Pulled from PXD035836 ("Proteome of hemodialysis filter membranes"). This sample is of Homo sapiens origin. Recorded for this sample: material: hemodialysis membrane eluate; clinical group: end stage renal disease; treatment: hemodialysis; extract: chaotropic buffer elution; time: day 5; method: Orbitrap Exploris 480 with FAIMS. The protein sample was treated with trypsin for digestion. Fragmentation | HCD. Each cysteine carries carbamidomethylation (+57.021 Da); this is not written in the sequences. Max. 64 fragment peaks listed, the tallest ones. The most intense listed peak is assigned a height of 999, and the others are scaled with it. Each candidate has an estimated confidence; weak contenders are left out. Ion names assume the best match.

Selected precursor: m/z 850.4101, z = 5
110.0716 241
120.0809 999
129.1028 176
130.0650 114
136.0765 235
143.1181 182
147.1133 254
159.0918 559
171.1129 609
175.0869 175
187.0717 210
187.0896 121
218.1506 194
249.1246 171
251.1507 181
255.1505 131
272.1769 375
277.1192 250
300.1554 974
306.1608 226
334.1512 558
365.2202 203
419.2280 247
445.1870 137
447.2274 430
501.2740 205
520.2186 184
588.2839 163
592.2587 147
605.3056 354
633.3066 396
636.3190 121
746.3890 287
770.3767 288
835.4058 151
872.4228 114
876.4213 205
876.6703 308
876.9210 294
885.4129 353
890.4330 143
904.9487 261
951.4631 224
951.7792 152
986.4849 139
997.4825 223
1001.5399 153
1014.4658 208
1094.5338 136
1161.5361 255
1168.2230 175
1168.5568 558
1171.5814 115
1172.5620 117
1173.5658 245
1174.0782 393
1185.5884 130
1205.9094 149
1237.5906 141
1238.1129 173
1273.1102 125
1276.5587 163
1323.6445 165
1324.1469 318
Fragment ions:
imm(H)	110.0716
imm(F)	120.0809
y1-H2O	129.1028
imm(Y)	136.0765
a2	143.1181
y1	147.1133
imm(W)	159.0918
b2	171.1129
internal GE	187.0717
y2	218.1506
internal EF-CO	249.1246
internal IH	251.1507
internal EF	277.1192
b3	300.1554
y3	365.2202
a4	419.2280
b4	447.2274
internal GEFW	520.2186
a5	605.3056
b5	633.3066
b6	746.3890
y6	770.3767
y7	885.4129
y16++	986.4849
y8	1014.4658
y18++	1094.5338
y9	1161.5361
y31+++	1168.2230
y31+++ isotope	1168.5568
y20++	1173.5658
y32+++	1205.9094
y21++	1237.5906
y22++	1273.1102
y10	1276.5587
y23++	1323.6445
y23++ isotope	1324.1469
Matches: {"LGEFWLGNDNIHALTAQGTSELRVDLVDFEDNYQFAK with a sodium ion in place of a proton (+21.982 Da) (unlocalised)": 0.90}
Protein match: Ficolin-2 (FCN2, Q15485); Taxon: Homo sapiens; Neutral mass: 4247.014 Da